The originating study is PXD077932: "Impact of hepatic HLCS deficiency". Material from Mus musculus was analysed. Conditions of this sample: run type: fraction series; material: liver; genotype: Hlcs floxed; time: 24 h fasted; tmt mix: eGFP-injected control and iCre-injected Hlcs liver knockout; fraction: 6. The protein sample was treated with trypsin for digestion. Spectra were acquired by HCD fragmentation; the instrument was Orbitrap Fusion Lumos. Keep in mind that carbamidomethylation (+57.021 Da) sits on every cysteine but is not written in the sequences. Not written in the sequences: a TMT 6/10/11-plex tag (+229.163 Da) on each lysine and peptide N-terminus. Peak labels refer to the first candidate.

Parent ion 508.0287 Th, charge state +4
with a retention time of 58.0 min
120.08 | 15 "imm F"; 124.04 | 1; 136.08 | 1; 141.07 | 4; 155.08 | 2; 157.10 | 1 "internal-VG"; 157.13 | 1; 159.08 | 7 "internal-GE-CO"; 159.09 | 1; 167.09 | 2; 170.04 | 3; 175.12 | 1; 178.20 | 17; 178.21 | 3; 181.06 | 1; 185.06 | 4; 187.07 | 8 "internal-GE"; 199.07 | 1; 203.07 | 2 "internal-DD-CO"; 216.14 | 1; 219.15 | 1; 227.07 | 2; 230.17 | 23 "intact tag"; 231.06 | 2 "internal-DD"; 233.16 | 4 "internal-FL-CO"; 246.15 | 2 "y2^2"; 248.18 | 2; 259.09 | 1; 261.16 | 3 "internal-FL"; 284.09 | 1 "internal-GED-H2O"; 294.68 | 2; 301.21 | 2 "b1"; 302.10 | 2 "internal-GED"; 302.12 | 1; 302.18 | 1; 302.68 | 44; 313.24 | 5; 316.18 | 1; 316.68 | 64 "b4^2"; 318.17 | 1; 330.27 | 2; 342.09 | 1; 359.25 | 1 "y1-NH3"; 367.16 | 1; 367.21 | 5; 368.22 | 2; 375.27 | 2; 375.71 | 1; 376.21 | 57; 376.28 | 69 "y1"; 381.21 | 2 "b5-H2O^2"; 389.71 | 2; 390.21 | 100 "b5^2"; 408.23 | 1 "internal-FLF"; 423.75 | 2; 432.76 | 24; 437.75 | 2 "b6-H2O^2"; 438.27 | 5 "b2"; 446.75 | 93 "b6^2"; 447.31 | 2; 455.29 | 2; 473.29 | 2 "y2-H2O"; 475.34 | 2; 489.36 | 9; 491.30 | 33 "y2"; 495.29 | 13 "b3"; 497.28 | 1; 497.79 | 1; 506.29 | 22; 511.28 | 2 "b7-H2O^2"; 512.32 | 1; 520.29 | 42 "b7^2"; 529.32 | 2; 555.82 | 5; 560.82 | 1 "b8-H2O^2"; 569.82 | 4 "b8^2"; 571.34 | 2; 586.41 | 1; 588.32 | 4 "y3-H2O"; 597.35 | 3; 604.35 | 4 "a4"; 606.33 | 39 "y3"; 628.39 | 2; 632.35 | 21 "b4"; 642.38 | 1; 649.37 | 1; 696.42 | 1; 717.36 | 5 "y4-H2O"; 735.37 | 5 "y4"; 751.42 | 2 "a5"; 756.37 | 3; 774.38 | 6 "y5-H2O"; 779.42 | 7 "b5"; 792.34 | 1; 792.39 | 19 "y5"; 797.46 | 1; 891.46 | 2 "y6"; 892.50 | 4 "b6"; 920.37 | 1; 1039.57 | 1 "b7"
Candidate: AHGHFLFVVGEDDK [0.99]
Chemical formula: C88[13C]8H143N21[15N]2O25 | Monoisotopic mass: 2028.0835 Da | Precursor error: +1.1 ppm | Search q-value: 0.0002 | Protein match: Bile acid-CoA:amino acid N-acyltransferase (Baat, Q91X34) | Position in protein: 316-329 | Taxon: Mus musculus | Measured neutral mass: 2028.086 Da